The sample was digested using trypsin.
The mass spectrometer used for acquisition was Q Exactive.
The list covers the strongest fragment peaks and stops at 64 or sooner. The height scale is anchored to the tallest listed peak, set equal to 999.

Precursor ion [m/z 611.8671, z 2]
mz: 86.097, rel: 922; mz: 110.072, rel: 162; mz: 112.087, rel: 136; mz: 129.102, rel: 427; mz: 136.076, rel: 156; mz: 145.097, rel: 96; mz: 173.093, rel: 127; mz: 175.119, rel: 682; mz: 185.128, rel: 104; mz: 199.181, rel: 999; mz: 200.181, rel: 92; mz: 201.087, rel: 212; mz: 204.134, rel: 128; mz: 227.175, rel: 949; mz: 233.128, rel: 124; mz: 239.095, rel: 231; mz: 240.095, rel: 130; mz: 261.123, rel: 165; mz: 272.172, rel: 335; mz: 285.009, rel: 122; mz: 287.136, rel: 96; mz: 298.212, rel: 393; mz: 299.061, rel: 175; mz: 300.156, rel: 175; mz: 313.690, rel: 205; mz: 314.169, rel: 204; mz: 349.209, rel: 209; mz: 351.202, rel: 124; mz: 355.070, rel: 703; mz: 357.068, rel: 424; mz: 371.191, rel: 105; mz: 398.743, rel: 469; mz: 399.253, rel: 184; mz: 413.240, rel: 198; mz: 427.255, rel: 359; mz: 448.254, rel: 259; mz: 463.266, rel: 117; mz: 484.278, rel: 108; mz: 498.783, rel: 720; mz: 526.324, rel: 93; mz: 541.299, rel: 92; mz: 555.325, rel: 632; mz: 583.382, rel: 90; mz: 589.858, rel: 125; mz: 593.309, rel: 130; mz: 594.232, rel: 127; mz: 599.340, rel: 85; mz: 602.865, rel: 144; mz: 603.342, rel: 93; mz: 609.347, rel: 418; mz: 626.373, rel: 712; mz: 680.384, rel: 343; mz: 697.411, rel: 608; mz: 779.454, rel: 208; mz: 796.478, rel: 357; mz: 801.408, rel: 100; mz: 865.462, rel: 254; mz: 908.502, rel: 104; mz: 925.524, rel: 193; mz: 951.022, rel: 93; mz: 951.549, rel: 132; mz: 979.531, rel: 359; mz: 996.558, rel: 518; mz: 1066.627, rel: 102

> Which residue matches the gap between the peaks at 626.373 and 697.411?
Delta = 71.038; match: alanine (A) (residue mass 71.037).

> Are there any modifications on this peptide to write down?
None.

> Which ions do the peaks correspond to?
ion	m/z
y1	175.119
y2	272.172
y5	626.373
y5^2	313.690
y6	697.411
y6^2	349.209
y7	796.478
y7^2	398.743
y8	925.524
y8^2	463.266
y9	996.558
y9^2	498.783
y10^2	555.325
b2	227.175
b3	298.212
b4	427.255
b5	526.324
y5-NH3	609.347
y6-NH3	680.384
y7-NH3	779.454
y8-NH3	908.502
y9-NH3	979.531
a2	199.181
prec-H2O^2	602.865
int(AE-CO)	173.093
int(LA)	185.128
int(AE)	201.087
int(AEV)	300.156
int(LAE)	314.169
int(AEVA)	371.191
int(LAEV)	413.240
imm(L/I)	86.097
imm(R-NH3)	112.087

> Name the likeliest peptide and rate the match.
1. ILAEVAPTRPR | 99%

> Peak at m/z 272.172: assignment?
The ion y2 accounts for m/z 272.172: the last 2 residues (PR), charge 1+.

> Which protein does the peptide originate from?
Molybdopterin molybdenumtransferase (moaA, Q0RC11), residues 11 to 21.

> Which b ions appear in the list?
b2, b3, b4 and b5.

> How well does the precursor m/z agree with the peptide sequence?
m/z (calc) = 611.8670; error = +0.2 ppm.